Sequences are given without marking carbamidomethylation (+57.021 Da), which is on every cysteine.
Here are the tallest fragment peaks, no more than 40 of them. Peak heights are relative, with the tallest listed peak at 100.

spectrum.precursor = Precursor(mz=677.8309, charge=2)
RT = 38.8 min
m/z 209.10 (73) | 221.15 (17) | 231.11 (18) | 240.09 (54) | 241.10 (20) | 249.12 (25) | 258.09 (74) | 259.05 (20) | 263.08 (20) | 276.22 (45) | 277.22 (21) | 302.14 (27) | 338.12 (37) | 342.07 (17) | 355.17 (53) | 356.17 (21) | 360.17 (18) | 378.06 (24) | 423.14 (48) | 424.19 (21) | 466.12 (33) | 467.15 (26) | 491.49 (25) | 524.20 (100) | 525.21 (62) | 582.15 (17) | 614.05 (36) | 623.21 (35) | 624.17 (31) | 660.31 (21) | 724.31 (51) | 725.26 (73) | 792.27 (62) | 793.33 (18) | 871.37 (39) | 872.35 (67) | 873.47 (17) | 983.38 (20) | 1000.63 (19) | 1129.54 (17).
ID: EPEQFTVTFEK - near certain, 99%
Theoretical neutral mass: 1353.6452 Da; Cleavages seen: 6 of 10; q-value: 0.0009; Protein match: Bifunctional purine biosynthesis protein PurH (purH, P12048); Residues: 199-209; Protein's organism: Bacillus subtilis; Order not shown by the fragments: E1-Q4, E10-K11
Assignments: y2 276.22, y3 423.14, y4 524.20, y5 623.21, y6 724.31, y7 871.37, y2-H2O 258.09, b2-H2O 209.10, b3-H2O 338.12, b4-H2O 466.12

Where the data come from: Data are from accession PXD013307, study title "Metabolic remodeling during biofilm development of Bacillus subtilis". Sample: Bacillus subtilis subsp. subtilis NCIB 3610 = ATCC 6051 = DSM 10. Recorded for this sample: strain: NCIB 3610; material: pellicle biofilm cells; time: 32 h. The protease used was trypsin. The experiment used HCD for fragmentation. Fragment masses are of low resolution, good to about 0.5 m/z.